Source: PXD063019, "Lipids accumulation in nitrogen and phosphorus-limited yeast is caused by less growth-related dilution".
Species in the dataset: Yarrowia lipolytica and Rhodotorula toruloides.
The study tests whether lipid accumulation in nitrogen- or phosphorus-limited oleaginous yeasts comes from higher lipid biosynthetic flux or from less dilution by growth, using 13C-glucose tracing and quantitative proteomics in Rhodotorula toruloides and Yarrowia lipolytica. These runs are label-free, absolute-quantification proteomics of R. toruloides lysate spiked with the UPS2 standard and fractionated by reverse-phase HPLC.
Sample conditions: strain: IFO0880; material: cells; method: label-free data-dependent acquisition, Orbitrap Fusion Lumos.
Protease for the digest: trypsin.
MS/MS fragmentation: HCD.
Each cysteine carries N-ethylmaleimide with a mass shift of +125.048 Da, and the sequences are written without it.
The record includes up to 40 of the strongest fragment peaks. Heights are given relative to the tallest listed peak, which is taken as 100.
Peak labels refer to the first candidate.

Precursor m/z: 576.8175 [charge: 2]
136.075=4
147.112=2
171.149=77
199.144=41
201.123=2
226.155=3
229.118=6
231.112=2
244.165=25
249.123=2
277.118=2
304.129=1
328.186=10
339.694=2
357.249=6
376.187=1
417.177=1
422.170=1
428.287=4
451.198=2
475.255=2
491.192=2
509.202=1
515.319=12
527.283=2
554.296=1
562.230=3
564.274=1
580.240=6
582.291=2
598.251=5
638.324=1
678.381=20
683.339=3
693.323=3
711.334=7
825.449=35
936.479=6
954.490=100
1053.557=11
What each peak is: {"y1 +K": 147.112, "y2 +P": 244.165, "y3 +L": 357.249, "y4 +A": 428.287, "y5 +S": 515.319, "y6 +Y": 678.381, "y6^2+": 339.694, "y7 +F": 825.449, "y8 +E": 954.490, "y9 +V": 1053.557, "y9^2+": 527.283, "b2 +VV": 199.144, "b3 +E": 328.186, "b4 +F": 475.255, "b5 +Y": 638.324, "y2-H2O": 226.155, "y8-H2O": 936.479, "a2": 171.149, "VE-CO internal": 201.123, "VE internal": 229.118, "EF-CO internal": 249.123, "EF internal": 277.118, "VEF internal": 376.187, "Imm-Y": 136.075}
Proposed sequence: VVEFYSALPK
ID confidence: very strong, 99%
Next best: none in contention
Modified residues: none
Calculated mass: 1151.6227 Da
Explained intensity: 90%
Cleavages seen: 9 of 9
Precursor neutral mass: 1151.620 Da
Order not shown by the fragments: none